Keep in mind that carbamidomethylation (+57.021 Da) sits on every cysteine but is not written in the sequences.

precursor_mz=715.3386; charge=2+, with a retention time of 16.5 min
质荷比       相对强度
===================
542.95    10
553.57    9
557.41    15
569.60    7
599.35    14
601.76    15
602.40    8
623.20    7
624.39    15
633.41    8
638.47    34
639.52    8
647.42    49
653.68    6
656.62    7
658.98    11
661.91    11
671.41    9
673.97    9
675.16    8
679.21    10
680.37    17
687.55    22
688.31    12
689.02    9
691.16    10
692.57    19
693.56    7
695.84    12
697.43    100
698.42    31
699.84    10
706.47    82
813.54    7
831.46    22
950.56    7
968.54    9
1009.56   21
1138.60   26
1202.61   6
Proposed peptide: LNFSHGSHEEHK(+8) [99%]
PTMs: a heavy SILAC label on K12 | Molecular formula: C55[13C]6H88N18[15N]2O20 | Calculated monoisotopic mass: 1428.6626 Da | Mass error: +0.1 ppm | Share of listed intensity explained: 38% | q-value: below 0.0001 | Organism: Staphylococcus aureus
Interpreted peaks: 706.47 = p-H2O++, 638.47 = b11++ or b6-H2O, 1138.60 = b10, 687.55 = y5, 831.46 = y7, 1009.56 = b9, 599.35 = b5, 658.98 = y11++, 968.54 = y8, 813.54 = y7-H2O, 950.56 = y8-H2O, 1202.61 = y10

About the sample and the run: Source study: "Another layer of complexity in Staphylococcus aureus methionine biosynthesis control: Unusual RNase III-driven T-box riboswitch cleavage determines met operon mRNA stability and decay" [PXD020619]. Derived from Staphylococcus aureus subsp. aureus str. Newman. The sample was digested using trypsin. Fragmentation technique: CID. Expect fragment mass errors of up to 0.5 m/z.